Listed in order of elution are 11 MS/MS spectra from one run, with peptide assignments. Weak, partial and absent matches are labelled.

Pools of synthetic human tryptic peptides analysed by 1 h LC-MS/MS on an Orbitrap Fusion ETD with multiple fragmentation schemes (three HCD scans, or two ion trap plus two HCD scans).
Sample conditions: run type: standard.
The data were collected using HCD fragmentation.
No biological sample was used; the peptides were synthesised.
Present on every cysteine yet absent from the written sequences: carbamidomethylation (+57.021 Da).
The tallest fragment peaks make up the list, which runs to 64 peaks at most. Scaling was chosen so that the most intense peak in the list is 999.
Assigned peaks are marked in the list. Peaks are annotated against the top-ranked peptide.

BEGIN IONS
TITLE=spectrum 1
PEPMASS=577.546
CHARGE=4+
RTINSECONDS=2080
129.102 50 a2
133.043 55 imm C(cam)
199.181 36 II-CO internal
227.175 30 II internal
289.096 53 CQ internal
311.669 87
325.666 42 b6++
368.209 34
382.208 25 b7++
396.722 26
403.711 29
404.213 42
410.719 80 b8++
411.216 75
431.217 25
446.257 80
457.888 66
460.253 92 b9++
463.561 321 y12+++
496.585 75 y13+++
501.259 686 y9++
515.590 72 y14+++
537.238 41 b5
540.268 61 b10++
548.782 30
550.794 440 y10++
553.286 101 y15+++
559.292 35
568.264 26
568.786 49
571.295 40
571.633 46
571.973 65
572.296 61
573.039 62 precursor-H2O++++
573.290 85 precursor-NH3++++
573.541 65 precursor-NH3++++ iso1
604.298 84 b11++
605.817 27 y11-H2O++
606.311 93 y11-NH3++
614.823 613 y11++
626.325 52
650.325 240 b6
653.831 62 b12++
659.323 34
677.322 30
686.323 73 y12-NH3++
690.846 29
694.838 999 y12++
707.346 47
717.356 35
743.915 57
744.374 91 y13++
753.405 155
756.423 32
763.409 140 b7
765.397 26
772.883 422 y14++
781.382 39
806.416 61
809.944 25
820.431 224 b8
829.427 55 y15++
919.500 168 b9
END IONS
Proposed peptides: {"VGHNEIIGVCQVGNEAERLGR": "90%"}
Elemental formula: C95H159N33O32S

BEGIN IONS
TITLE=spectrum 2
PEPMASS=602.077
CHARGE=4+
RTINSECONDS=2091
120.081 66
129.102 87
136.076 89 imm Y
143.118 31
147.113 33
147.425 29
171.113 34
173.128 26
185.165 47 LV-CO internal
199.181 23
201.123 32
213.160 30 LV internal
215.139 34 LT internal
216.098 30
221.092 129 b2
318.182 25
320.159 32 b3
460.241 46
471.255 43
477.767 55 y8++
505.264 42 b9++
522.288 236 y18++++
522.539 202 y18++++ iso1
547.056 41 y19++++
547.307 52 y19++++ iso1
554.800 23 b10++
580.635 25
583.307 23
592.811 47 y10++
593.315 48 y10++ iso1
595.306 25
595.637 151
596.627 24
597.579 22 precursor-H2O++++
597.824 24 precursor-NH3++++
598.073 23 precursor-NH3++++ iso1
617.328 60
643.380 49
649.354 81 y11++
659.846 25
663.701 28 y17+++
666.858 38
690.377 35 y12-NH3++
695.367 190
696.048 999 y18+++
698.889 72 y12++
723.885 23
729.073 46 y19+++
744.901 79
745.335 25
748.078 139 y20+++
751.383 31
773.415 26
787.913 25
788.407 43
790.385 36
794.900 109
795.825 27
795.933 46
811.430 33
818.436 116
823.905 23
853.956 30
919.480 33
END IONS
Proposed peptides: {"YGVPADRHLVLTEARPTAWPR": "90%"}
Elemental formula: C109H169N33O29

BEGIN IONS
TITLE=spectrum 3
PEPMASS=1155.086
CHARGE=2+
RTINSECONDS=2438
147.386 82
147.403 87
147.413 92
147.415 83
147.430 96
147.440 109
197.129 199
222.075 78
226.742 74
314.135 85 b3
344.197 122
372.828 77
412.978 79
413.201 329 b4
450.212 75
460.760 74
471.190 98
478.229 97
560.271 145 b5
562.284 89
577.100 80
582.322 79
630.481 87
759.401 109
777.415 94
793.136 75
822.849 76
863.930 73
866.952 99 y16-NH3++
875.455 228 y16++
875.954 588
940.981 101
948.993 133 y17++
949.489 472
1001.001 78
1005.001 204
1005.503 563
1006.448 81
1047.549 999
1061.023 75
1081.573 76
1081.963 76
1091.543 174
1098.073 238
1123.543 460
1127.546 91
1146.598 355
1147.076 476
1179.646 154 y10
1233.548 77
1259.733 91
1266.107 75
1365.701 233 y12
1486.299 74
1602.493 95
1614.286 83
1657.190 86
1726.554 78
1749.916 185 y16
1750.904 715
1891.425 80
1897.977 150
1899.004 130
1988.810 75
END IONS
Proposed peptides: {"DTPVFPSSLGEGEIQSKNLYK": "90%"}
Elemental formula: C103H161N25O35

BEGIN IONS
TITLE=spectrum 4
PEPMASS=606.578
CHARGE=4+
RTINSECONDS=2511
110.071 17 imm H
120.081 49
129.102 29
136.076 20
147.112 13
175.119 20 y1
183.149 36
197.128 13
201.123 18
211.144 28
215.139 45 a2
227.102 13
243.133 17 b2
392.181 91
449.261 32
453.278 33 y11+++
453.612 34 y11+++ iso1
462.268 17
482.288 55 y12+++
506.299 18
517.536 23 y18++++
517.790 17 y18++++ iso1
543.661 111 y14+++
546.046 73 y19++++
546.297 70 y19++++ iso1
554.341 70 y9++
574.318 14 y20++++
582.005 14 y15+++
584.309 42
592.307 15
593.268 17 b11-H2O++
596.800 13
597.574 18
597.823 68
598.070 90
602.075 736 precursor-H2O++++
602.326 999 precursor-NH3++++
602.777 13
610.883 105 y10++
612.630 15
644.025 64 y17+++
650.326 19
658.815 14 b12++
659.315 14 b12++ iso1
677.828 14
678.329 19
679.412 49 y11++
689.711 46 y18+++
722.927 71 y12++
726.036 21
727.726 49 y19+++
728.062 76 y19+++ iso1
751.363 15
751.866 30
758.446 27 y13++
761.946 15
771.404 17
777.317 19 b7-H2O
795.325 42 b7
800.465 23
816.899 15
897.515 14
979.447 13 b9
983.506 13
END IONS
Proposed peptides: {"EINHGEDLASHLLQLRAHLTR": "99%"}
Elemental formula: C104H171N35O32

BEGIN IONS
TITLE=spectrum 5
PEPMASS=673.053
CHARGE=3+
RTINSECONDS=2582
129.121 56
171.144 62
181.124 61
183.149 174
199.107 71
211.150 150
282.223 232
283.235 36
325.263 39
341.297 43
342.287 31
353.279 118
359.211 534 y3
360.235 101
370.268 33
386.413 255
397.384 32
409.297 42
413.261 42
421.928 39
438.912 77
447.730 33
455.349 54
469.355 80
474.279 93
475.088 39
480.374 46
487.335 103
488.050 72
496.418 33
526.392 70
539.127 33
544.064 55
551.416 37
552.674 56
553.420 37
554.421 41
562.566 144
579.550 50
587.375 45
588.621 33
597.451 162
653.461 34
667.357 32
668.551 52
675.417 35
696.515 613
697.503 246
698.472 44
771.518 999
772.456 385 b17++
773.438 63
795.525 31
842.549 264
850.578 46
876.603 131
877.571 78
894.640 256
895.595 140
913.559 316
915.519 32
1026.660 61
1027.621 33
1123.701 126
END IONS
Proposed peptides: {"GGLKVAAVPTPLAAPSLDPSR": "60%", "another sequence or form": "40%"}

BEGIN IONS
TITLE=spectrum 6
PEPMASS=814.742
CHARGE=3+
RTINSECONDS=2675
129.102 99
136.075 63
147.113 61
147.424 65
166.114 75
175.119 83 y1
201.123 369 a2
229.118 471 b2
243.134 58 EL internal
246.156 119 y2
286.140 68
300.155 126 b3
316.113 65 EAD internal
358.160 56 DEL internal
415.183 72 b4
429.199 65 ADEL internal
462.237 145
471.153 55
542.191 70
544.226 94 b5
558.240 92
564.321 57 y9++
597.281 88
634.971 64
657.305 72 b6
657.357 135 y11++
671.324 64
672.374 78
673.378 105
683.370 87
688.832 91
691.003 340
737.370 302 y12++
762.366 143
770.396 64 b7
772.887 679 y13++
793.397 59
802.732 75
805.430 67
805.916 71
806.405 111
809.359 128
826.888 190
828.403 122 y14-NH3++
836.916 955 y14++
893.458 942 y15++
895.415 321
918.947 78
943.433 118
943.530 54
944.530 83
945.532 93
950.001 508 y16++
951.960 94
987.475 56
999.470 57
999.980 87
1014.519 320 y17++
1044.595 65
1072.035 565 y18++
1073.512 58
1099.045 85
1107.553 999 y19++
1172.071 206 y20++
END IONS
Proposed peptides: {"VEADELLQACGECRPLLLEAR": "99%"}
Elemental formula: C102H172N30O35S2

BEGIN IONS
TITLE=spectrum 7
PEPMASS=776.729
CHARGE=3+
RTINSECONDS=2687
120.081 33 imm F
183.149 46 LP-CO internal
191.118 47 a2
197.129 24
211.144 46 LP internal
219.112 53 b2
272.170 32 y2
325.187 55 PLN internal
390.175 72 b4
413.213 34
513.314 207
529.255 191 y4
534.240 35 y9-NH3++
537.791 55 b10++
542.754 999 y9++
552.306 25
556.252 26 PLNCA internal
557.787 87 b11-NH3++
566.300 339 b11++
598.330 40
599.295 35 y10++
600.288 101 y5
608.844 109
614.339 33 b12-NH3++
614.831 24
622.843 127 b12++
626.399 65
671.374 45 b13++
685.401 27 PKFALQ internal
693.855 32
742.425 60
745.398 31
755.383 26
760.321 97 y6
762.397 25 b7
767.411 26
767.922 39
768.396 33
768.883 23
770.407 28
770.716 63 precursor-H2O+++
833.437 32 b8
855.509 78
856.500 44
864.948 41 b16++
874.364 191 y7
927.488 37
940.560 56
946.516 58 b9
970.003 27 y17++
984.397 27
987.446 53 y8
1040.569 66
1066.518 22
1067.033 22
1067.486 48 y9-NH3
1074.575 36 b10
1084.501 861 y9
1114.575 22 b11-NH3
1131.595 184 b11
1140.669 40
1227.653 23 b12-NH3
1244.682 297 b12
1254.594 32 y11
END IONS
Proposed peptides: {"AFGNPKFALQGLPLNCAPCPR": "99%"}
Elemental formula: C104H162N30O27S2

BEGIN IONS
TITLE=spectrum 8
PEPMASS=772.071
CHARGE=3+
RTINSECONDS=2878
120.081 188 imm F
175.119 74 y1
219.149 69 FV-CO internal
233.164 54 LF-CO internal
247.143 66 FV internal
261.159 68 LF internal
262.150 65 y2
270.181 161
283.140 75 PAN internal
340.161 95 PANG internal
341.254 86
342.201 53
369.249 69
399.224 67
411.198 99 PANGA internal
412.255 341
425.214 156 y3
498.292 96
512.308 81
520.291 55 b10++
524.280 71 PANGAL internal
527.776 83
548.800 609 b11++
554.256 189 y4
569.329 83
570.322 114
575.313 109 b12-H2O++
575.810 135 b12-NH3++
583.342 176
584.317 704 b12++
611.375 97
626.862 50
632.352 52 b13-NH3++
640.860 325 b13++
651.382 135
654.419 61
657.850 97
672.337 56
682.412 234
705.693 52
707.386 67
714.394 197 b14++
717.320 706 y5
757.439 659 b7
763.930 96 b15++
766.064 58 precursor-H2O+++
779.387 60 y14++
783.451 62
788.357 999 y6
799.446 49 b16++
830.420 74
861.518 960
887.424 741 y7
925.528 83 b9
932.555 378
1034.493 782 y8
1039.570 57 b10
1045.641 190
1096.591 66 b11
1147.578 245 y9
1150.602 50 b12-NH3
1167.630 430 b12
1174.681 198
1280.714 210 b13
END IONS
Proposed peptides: {"ATMIRAIPANGALFVAYEYSR": "99%"}
Elemental formula: C105H164N28O29S

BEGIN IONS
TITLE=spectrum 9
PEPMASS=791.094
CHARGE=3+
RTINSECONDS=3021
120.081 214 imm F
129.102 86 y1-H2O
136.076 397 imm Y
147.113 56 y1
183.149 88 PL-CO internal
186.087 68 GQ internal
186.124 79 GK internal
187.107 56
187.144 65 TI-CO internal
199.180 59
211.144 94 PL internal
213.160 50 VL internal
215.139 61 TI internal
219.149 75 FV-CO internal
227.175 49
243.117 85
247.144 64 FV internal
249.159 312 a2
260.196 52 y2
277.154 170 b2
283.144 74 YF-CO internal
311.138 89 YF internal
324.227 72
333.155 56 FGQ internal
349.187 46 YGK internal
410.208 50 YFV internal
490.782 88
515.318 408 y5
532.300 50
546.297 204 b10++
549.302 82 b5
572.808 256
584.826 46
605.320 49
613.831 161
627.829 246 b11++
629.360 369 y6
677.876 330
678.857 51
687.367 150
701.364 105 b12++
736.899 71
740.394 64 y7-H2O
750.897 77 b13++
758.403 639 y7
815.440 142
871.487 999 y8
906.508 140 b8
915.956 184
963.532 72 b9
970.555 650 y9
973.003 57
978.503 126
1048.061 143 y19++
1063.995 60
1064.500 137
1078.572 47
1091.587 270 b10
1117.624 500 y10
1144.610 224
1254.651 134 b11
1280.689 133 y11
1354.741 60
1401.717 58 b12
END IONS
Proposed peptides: {"LYGKSPLFGQYFVLENPGTIK": "99%"}
Elemental formula: C114H171N25O30

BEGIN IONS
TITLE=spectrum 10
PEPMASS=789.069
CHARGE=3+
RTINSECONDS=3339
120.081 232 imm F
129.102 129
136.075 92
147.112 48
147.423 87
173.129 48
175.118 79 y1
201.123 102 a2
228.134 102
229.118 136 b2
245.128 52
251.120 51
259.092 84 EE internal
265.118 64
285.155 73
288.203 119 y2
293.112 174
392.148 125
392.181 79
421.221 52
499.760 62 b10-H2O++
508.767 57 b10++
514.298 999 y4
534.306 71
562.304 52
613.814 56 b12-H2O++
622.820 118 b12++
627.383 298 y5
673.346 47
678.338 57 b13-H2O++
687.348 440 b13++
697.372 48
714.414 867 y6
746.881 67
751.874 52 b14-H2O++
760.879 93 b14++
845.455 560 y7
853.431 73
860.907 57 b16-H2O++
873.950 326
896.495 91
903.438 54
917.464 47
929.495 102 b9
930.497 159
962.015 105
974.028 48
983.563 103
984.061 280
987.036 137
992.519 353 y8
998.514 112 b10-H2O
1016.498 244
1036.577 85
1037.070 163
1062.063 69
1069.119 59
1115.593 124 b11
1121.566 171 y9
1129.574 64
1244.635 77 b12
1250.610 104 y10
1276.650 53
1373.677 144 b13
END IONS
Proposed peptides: {"LDLDKSGSLSVEEFMSLPELR": "99%"}
Elemental formula: C103H169N25O36S

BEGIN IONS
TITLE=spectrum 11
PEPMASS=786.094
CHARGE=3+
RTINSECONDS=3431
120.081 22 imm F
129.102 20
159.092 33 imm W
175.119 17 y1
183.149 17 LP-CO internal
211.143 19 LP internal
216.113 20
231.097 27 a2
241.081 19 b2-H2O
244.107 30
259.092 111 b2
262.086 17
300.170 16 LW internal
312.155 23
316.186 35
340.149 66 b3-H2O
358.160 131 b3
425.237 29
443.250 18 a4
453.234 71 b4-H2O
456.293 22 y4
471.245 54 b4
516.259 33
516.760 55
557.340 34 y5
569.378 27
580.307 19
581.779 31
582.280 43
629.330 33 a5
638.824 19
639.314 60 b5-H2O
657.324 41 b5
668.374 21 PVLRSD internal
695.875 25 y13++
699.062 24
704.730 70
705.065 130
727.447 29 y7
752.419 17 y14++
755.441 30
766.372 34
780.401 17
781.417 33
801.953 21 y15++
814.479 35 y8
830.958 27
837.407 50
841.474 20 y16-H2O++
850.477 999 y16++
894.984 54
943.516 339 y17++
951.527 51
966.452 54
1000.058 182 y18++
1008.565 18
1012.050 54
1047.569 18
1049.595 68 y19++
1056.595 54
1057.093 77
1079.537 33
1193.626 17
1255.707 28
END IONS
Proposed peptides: {"EEVLWPVLRSDAFSGLTALPR": "99%"}
Elemental formula: C108H170N28O31